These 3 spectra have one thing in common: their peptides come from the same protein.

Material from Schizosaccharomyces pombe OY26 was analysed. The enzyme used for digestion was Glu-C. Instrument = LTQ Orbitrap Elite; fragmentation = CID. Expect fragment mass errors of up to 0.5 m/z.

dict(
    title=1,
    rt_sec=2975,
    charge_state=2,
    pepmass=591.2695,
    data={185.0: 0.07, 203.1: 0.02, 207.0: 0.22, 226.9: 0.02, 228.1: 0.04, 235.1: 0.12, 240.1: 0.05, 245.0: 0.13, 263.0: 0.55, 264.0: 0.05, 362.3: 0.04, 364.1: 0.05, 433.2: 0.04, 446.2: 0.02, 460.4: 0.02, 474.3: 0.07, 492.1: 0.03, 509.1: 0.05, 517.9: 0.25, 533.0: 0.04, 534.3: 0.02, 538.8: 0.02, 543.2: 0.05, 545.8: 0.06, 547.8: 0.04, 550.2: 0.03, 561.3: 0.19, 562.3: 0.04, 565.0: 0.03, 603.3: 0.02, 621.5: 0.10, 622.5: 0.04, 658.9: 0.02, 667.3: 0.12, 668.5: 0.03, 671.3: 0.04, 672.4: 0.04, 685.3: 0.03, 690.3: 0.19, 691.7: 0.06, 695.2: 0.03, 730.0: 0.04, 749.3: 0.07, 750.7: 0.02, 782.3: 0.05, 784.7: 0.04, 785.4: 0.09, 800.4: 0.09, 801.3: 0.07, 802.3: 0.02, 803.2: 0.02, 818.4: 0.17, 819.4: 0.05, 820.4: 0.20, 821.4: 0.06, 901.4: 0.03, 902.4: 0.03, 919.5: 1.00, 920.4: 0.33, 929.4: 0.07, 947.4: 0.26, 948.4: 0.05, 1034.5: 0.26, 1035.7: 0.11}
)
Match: SFEQEKAVDE
Estimated confidence: almost certain, 99%
Also possible: nothing close
Annotation:
a2	207.0
b2	235.1
y2-H2O	245.0
y2	263.0
y3	362.3
b3	364.1
y4	433.2
b4	492.1
b9^2	517.9
y5-H2O	543.2
y9^2	547.8
y5	561.3
y5+i	562.3
b5-H2O	603.3
y6	690.3
b6	749.3
y7-H2O	800.4
y7	818.4
y7+i	819.4
b7	820.4
b7+i	821.4
b8-H2O	901.4
b8-NH3	902.4
b8	919.5
b8+i	920.4
y8-H2O	929.4
y8	947.4
y8+i	948.4
b9	1034.5

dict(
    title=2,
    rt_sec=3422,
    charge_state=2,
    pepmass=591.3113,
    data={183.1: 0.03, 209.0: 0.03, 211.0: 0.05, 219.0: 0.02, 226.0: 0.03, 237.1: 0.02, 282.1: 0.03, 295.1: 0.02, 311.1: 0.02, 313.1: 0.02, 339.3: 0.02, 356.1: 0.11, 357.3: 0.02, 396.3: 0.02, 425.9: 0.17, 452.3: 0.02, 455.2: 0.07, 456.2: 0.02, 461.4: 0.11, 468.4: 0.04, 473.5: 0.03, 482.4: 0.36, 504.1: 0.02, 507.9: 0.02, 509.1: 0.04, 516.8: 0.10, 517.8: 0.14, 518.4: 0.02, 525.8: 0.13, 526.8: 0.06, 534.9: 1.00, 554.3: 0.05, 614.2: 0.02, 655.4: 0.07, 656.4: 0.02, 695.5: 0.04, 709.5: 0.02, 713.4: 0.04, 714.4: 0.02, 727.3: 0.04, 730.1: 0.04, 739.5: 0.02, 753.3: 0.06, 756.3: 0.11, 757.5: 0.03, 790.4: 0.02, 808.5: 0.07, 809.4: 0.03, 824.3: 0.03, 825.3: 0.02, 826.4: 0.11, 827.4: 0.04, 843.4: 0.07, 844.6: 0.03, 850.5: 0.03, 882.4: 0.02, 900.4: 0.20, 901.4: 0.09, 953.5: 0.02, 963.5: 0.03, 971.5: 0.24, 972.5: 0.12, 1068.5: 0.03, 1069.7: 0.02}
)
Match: LPAGSTTVVHAE
Estimated confidence: almost certain, 99%
Also possible: nothing close
Annotation:
a2	183.1
b2	211.0
y2	219.0
b3	282.1
b4	339.3
y3	356.1
y3+i	357.3
y4	455.2
y4+i	456.2
b10^2	482.4
b11^2	517.8
y11-H2O^2	525.8
y11^2	534.9
y5	554.3
y6	655.4
y6+i	656.4
b8	727.3
y7	756.3
y7+i	757.5
b9-H2O	808.5
b9-H2O+i	809.4
b9	826.4
b9+i	827.4
y8	843.4
y9-H2O	882.4
y9	900.4
y9+i	901.4
y10-H2O	953.5
b10	963.5
y10	971.5
y10+i	972.5
y11	1068.5
y11+i	1069.7

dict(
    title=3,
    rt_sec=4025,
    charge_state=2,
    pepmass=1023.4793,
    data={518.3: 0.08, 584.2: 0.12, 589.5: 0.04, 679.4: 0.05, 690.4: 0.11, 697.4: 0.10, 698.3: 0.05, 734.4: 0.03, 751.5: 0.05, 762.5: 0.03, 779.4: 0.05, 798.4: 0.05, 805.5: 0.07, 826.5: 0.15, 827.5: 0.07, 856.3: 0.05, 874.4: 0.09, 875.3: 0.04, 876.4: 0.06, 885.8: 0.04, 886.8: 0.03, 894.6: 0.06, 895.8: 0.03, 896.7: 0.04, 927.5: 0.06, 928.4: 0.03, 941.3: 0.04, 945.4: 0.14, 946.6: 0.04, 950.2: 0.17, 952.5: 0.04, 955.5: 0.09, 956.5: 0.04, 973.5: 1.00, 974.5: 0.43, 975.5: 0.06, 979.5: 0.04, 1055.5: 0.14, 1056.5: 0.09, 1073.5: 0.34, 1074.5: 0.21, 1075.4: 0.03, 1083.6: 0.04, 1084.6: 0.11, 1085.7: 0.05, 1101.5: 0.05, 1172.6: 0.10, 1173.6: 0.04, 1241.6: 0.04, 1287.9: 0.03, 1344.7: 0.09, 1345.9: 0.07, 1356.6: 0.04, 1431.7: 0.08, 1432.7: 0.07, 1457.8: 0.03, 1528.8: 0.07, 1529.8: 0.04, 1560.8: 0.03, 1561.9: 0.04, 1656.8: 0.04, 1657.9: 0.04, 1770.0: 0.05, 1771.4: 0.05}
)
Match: AAITEESGDAQPADTAKIEE
Estimated confidence: almost certain, 99%
Also possible: nothing close
Annotation:
y4	518.3
y5	589.5
y6	690.4
y7	805.5
b9-H2O	856.3
b9	874.4
b9+i	875.3
y8	876.4
b10-H2O	927.5
b10-H2O+i	928.4
b10	945.4
b10+i	946.6
b19^2	950.2
y18^2	952.5
y9-H2O	955.5
y9	973.5
y9+i	974.5
b11-H2O	1055.5
b11	1073.5
b11+i	1074.5
y10-H2O	1083.6
y10-NH3	1084.6
y10-NH3+i	1085.7
y11	1172.6
y11+i	1173.6
b13	1241.6
y13	1344.7
y13+i	1345.9
b14	1356.6
y14	1431.7
y14+i	1432.7
b15	1457.8
b16	1528.8
b16+i	1529.8
y15	1560.8
b17	1656.8
b17+i	1657.9
b18	1770.0

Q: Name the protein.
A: Nascent polypeptide-associated complex subunit alpha (egd2, P87147).

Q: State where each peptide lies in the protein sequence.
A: LPAGSTTVVHAE (14-25), AAITEESGDAQPADTAKIEE (102-121), SFEQEKAVDE (122-131).

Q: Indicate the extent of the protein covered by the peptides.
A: They account for 42 of the protein's 173 residues (24%).